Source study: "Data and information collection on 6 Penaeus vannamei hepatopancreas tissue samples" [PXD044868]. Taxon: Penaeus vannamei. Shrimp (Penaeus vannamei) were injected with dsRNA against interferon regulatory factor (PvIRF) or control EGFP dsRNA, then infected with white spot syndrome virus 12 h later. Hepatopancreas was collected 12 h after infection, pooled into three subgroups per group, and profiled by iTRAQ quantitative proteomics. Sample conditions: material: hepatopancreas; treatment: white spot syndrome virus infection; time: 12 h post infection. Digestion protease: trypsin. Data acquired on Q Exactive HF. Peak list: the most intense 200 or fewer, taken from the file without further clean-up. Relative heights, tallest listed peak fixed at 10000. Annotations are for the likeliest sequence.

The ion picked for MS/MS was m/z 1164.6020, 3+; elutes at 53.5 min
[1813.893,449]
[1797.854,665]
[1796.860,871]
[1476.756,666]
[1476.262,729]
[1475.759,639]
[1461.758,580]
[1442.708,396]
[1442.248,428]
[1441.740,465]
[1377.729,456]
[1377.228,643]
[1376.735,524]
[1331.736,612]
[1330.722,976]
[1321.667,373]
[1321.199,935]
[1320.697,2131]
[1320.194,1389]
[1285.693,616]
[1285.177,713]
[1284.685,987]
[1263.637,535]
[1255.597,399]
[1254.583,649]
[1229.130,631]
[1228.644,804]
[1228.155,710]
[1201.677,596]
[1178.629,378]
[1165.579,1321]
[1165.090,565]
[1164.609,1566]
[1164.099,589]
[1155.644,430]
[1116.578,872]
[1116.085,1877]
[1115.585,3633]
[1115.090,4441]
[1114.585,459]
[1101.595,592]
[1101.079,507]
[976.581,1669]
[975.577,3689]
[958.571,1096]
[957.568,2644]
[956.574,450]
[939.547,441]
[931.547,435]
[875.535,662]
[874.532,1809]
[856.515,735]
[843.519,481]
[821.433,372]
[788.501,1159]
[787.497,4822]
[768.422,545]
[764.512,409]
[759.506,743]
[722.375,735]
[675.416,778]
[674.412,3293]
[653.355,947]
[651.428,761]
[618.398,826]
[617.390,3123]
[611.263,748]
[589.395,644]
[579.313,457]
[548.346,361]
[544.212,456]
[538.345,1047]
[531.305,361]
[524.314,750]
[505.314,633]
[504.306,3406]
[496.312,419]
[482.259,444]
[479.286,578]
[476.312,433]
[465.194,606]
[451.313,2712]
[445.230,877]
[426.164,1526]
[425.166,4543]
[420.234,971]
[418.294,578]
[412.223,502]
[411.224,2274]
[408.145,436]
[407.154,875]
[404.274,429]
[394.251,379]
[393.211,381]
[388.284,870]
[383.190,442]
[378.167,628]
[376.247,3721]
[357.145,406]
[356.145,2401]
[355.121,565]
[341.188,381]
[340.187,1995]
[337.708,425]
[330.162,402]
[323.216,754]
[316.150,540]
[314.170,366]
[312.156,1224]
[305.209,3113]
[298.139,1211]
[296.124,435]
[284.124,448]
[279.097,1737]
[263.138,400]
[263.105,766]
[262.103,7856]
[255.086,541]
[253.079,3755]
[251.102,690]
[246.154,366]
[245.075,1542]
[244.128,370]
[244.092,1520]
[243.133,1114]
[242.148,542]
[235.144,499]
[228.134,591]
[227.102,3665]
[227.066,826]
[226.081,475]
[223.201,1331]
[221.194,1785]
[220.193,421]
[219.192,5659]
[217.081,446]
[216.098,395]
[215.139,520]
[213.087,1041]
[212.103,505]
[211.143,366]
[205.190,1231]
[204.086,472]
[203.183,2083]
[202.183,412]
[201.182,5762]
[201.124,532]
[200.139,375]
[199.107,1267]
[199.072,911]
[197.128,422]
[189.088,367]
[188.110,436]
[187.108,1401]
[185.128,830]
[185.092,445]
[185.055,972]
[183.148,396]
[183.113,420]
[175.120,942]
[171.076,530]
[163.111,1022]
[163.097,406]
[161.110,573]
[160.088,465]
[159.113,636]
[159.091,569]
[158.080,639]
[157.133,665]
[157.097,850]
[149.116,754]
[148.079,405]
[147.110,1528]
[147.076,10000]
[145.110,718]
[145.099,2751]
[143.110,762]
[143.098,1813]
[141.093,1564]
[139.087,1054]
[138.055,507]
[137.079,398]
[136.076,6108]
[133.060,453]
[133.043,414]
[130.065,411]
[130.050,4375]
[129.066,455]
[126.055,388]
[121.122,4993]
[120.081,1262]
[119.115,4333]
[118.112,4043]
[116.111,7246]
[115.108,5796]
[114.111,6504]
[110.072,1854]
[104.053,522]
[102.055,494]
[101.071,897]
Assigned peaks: 101.071 [imm Q], 102.055 [imm E], 104.053 [imm M], 114.111 [tag reporter], 115.108 [tag reporter], 116.111 [tag reporter], 118.112 [tag reporter], 119.115 [tag reporter], 121.122 [tag reporter], 129.066 [y1-18], 130.050 [y1-17], 136.076 [imm Y], 137.079 [imm Y iso1], 147.076 [y1], 148.079 [y1 iso1], 157.133 [internal-LA-28], 159.113 [internal-SV-28], 171.076 [internal-ST-18], 183.113 [internal-IS-18], 185.128 [internal-LA], 187.108 [internal-SV], 188.110 [internal-SV iso1], 189.088 [internal-ST], 199.072 [internal-ES-18], 199.107 [internal-TP], 201.124 [internal-IS], 215.139 [internal-EL-28], 217.081 [internal-ES], 227.102 [internal-PE], 235.144 [internal-VY-28], 242.148 [internal-QL], 243.133 [internal-EL], 244.092 [y2-18], 245.075 [y2-17], 251.102 [internal-YD-28], 262.103 [y2], 263.105 [y2 iso1], 263.138 [internal-VY], 279.097 [internal-YD], 298.139 [internal-ESV-18], 314.170 [internal-ELA], 316.150 [internal-ESV], 340.187 [internal-PEL], 341.188 [internal-PEL iso1], 356.145 [internal-PEE], 357.145 [internal-PEE iso1], 376.247 [b1], 378.167 [internal-VYD], 407.154 [y3-18], 408.145 [y3-17], 411.224 [internal-PELA], 425.166 [y3], 465.194 [internal-SVYD], 476.312 [a2], 504.306 [b2], 505.314 [b2 iso1], 589.395 [a3], 611.263 [y5], 617.390 [b3], 618.398 [b3 iso1], 674.412 [b4], 675.416 [b4 iso1], 759.506 [a5], 768.422 [internal-GYDK[iTRAQ8plex]], 787.497 [b5], 788.501 [b5 iso1], 856.515 [b6-18], 874.532 [b6], 875.535 [b6 iso1], 957.568 [b7-18], 958.571 [b7-18 iso1], 975.577 [b7], 976.581 [b7 iso1], 1115.090 [b15(2+)], 1115.585 [b15(2+) iso1], 1116.085 [b15(2+) iso2], 1116.578 [b15(2+) iso3], 1201.677 [b9], 1284.685 [b18(2+)], 1285.177 [b18(2+) iso1], 1320.194 [b19(2+)], 1320.697 [b19(2+) iso1], 1321.199 [b19(2+) iso2], 1330.722 [b10], 1331.736 [b10 iso1], 1376.735 [b20(2+)], 1377.228 [b20(2+) iso1], 1377.729 [b20(2+) iso2], 1461.758 [b11], 1475.759 [b22-18(2+)], 1476.262 [b22-18(2+) iso1], 1476.756 [b22-18(2+) iso2], 1796.860 [b14], 1797.854 [b14 iso1]
Peptide: [iTRAQ8plex]-AQLGISTPEEMGYDK[iTRAQ8plex]PELALESVYDQ - confident
PTMs: an iTRAQ 8-plex tag on the N-terminus and an iTRAQ 8-plex tag on K15; Backbone bonds with an ion: 19 of 25; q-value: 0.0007; Measured neutral mass: 3490.784 Da; Specificity: one end was not made by the enzyme; Order not fixed by the main ion series: P8-E9, G12-D14, P16-L18, S22-V23